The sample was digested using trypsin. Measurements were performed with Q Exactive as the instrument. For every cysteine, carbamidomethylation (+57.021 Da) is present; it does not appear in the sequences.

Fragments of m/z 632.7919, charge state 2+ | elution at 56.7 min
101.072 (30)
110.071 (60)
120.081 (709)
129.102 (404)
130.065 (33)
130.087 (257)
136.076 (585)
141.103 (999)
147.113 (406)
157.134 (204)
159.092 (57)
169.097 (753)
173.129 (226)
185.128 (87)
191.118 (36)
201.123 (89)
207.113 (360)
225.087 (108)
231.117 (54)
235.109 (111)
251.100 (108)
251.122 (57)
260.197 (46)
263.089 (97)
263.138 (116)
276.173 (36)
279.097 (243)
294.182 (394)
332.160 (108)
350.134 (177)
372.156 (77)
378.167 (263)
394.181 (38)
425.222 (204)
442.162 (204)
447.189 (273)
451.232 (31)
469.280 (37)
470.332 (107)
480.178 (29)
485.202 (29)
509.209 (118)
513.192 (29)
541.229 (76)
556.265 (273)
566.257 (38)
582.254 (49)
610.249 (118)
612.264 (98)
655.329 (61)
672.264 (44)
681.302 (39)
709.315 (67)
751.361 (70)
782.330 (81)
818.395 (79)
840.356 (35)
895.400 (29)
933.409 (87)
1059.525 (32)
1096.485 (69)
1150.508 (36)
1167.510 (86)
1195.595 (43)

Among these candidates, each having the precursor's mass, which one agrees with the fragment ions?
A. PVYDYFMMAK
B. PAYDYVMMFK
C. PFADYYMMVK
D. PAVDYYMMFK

Answer: B
Looking at matched b and y ions, we get 2 for A, 15 for B, 2 for C and 9 for D.

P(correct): 0.99
Assigned peaks: y1 = 147.113, y2 = 294.182, y3 = 425.222, y4 = 556.265, y5 = 655.329, y6 = 818.395, y7 = 933.409, y8 = 1096.485, y9 = 1167.510, b2 = 169.097, b3 = 332.160, b4 = 447.189, b5 = 610.249, b6 = 709.315, b7 = 840.356, y1-H2O = 129.102, y1-NH3 = 130.087, y2-H2O = 276.173, y9-NH3 = 1150.508, a2 = 141.103, a5 = 582.254, int AY-CO = 207.113, int VM = 231.117, int AY = 235.109, int MM = 263.089, int YV = 263.138, int YD = 279.097, int AYD = 350.134, int DYV = 378.167, int YVM = 394.181, int YDY = 442.162, int DYVM = 509.209, int YDYV = 541.229, F immonium = 120.081, Y immonium = 136.076